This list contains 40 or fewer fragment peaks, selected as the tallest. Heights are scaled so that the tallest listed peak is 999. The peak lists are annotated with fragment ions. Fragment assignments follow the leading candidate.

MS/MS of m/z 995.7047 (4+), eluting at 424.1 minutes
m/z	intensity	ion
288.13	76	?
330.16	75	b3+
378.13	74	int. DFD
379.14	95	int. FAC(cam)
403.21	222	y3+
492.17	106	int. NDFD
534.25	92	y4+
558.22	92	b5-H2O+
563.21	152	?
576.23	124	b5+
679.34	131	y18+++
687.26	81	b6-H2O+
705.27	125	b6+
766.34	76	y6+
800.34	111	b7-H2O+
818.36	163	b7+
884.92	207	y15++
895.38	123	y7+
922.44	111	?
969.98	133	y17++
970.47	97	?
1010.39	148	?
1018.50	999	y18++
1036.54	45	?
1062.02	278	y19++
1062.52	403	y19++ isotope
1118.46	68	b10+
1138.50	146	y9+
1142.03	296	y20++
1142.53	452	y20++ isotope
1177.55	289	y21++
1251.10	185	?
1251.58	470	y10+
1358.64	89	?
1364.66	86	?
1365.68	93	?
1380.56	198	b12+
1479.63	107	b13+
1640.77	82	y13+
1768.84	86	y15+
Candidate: LESMDEIANDFDVFAC(cam)SPGLGAFELLKDETMMPMR
Assignment confidence: 0.99
Modifications: carbamidomethylation on C16
Monoisotopic mass: 3978.7858 Da
Error: +1.0 ppm
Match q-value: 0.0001
Residues whose order the peaks leave open: L1-S3, M4-D5, A8-D10, F11-D12, G19-L20, G21-A22, F23-L25, K27-D28, T30-M31, P33-R35

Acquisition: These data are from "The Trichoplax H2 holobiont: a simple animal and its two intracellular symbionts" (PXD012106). The sample originates from Trichoplax sp. H2. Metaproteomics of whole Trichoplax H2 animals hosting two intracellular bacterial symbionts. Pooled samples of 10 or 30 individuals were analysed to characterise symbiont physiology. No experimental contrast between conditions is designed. The proteins underwent trypsin digestion. Recorded with HCD fragmentation (instrument: Q Exactive).